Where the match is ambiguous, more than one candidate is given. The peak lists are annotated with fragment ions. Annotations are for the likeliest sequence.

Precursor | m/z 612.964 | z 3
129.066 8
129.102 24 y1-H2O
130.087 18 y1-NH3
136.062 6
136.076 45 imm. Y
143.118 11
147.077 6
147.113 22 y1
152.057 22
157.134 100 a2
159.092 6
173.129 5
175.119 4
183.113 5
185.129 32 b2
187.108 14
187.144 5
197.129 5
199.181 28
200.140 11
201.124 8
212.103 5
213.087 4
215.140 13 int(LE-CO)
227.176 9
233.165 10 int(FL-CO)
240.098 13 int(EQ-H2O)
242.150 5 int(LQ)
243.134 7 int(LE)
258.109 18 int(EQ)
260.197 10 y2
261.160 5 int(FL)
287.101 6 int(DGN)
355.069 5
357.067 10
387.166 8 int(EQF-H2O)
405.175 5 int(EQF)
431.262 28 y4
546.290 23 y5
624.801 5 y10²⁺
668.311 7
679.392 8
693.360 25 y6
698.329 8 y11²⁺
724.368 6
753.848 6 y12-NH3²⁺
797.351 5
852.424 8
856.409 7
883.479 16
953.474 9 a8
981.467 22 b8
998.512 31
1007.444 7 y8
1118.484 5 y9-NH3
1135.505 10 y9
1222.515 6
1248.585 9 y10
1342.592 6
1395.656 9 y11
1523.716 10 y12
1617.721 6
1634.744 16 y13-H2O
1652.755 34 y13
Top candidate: ALEQFLQEYFDGNLK, carrying a sodium ion in place of a proton (+21.982 Da) at an undetermined site (probable)
Protein match: Protein disulfide-isomerase A3 (Pdia3, P27773) | Protein positions: 348-362 | Taxon: Mus musculus

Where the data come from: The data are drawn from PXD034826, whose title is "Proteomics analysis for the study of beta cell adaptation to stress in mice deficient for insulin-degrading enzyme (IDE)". In terms of species, the sample is from Mus musculus. The sample: strain: NOD; material: pancreatic islets. Proteins were cut into peptides with trypsin. Recorded on timsTOF. Fragment m/z values are singly charged equivalents where a charge could be assigned, and as recorded otherwise.